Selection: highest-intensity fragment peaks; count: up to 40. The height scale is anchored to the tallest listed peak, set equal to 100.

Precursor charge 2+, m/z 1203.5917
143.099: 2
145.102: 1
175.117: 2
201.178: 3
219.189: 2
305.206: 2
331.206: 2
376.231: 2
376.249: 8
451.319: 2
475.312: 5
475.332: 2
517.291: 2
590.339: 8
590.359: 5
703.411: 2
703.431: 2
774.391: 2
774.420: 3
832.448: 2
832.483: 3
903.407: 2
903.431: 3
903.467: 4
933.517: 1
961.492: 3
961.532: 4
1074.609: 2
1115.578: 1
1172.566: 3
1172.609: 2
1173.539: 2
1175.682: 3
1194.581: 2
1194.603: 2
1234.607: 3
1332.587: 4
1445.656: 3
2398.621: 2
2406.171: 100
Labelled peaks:
mz,ion
175.117,y1
331.206,y3
517.291,y4
774.391,y6
903.431,y7
1172.566,y10
1332.587,y11
1445.656,y12
376.249,b1
475.312,b2
590.339,b3
703.431,b4
832.483,b5
961.532,b6
1074.609,b7
1234.607,b8
933.517,a6
1194.581,parent-H2O^2
2406.171,parent
Candidates, best first:
1. [iTRAQ8plex]-AVDIEELC[Carbamidomethyl]GPDEAWWGVR (very strong)
Bonds covered: 13 of 17
Precursor neutral mass: 2405.169 Da
Residues whose order the peaks leave open: G9-D11, A13-W14, G16-V17

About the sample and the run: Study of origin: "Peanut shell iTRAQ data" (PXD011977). The specimen is from Arachis hypogaea. Digestion was done with trypsin. Data were collected on TripleTOF 5600.